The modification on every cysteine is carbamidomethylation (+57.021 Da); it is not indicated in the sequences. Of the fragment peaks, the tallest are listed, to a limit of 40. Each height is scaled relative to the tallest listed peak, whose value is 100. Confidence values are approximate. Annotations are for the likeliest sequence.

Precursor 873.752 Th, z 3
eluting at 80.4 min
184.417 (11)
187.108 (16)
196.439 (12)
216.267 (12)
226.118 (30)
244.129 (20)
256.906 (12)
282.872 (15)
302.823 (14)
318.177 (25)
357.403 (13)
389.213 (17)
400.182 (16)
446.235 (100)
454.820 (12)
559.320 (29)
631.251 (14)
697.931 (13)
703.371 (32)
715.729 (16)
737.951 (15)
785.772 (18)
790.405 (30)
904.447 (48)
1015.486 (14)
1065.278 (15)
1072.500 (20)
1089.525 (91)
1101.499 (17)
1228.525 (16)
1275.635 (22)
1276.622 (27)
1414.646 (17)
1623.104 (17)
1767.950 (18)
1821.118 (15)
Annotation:
318.177,y3
389.213,y4
446.235,y5
559.320,y6
703.371,y8
790.405,y9
904.447,y10
1089.525,y12
1275.635,y14
400.182,b5
631.251,b7
1101.499,b12
244.129,y2-17
1015.486,y11-17
1072.500,y12-17
1228.525,b14-17
187.108,VS internal
Candidates:
1. GGLGDCASIGNVSGVSVGQNSGSIGAGNK (confidence 0.90)
Mods: only the fixed ones | Formula: C104H175N35O42S | Calculated monoisotopic mass: 2618.2355 Da | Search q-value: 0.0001 | Source protein: Uncharacterized protein (A0A671VDG2) | Location: 63-91 | Species: Sparus aurata | Observed mass: 2618.234 Da

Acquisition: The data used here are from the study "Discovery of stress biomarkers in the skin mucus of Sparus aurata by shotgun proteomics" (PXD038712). Species of origin: Sparus aurata. Conditions of this sample: material: skin mucus; treatment: hypoxia. The sample was digested using trypsin. The experiment used Q Exactive as its mass spectrometer.